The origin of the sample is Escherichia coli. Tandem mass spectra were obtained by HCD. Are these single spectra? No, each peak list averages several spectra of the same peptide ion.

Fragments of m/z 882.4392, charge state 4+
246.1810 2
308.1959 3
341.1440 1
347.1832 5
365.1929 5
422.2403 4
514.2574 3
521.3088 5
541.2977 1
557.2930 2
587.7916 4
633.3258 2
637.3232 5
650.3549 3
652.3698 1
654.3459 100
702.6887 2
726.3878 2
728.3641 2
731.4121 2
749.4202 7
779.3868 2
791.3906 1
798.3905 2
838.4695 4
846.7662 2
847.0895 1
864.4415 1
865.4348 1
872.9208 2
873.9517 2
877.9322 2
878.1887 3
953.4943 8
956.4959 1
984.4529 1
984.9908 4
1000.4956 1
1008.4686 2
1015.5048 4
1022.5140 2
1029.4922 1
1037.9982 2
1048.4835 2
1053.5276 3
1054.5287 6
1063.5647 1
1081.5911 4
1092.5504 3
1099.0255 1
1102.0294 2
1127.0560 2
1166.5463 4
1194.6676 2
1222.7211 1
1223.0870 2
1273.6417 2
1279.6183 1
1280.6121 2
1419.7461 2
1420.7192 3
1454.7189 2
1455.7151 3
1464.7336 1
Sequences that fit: {"HNLPHN(deam)SLNFVFHGGSGSTAQEIKDSVSYGVVK": "tentative, 50%", "HNLPHNSLN(deam)FVFHGGSGSTAQEIKDSVSYGVVK": "tentative, 40%", "other": "doubtful, 10%"}
Source protein: Fructose-bisphosphate aldolase class 2 (fbaA, P0AB71)
Peak assignments, assuming the first: 246.1810 y2, 652.3698 y6, 838.4695 y8, 953.4943 y9, 1081.5911 y10, 541.2977 y10++, 1194.6676 y11, 726.3878 y13++, 956.4959 y19++, 984.9908 y20++, 1053.5276 y21++, 702.6887 y21+++, 1127.0560 y22++, 1464.7336 y28++, 1022.5140 y29+++, 791.3906 y30++++, 1092.5504 y31+++, 365.1929 b3, 1063.5647 y10-H2O, 1455.7151 y28-H2O++, 347.1832 b3-H2O, 1029.4922 b20-H2O++, 877.9322 parent-H2O++++, 878.1887 parent-NH3++++